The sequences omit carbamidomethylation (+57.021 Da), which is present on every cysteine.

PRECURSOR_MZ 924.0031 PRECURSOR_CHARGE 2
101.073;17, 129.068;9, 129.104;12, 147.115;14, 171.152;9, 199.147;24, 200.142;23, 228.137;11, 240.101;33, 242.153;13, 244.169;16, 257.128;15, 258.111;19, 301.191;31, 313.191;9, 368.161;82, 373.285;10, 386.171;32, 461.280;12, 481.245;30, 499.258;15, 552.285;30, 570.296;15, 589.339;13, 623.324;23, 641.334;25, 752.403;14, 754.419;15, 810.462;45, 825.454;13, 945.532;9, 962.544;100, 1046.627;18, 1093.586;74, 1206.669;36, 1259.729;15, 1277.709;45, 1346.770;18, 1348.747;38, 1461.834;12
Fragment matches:
| m/z | ion |
|---|---|
| 101.073 | immonium Q |
| 129.104 | y1-H2O |
| 147.115 | y1 |
| 200.142 | internal NL-CO |
| 228.137 | internal NL |
| 240.101 | b2-H2O |
| 242.153 | internal QL |
| 257.128 | internal QQ |
| 258.111 | b2 |
| 313.191 | internal QLA |
| 368.161 | b3-H2O |
| 386.171 | b3 |
| 461.280 | y4 |
| 481.245 | b4-H2O |
| 499.258 | b4 |
| 552.285 | b5-H2O |
| 570.296 | b5 |
| 589.339 | y5 |
| 623.324 | b6-H2O |
| 641.334 | b6 |
| 752.403 | y6 |
| 754.419 | b7 |
| 962.544 | y8 |
| 1093.586 | y9 |
| 1206.669 | y10 |
| 1277.709 | y11 |
| 1348.747 | y12 |
| 1461.834 | y13 |
Best candidate: EQQLAAIMPLYQNLSK, high, 99%
Modifications: none
Molecular formula: C82H135N21O25S
Intensity explained: 78%
Bond coverage: 11 of 15
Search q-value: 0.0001

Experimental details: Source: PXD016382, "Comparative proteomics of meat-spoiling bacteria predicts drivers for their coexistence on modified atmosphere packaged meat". Sample details: material: bacterial cells; medium: meat simulation medium; time: exponential growth phase. The peptides result from digestion with trypsin. Instrument = Q Exactive HF-X; fragmentation = HCD.